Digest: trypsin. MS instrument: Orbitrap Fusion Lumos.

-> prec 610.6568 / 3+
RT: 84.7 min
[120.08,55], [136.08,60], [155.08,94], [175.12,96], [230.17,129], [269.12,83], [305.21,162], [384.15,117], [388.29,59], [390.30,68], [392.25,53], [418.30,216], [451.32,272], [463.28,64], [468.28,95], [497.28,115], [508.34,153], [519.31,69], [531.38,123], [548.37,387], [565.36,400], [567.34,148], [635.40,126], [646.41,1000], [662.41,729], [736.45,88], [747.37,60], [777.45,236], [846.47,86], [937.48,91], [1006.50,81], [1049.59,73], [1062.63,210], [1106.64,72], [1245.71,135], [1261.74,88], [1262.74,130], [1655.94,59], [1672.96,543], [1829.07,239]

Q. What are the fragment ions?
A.
ion	m/z
y1	451.32
y2	508.34
y3	565.36
y4	662.41
b1	418.30
b2	531.38
b3	646.41
b4	777.45
b5	937.48
a1	390.30
internal PG	155.08
whole tag	305.21

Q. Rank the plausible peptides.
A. (tmtpro)-ILDMC(cam)C(cam)APGGK(tmtpro), 99%

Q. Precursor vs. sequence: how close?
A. From the calculated m/z, 610.6571, an error of -0.5 ppm follows.

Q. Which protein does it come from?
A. 28S rRNA (cytosine-C(5))-methyltransferase (Nop2, Q922K7), residues 373 to 383.

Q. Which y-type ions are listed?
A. y1, y2, y3 and y4.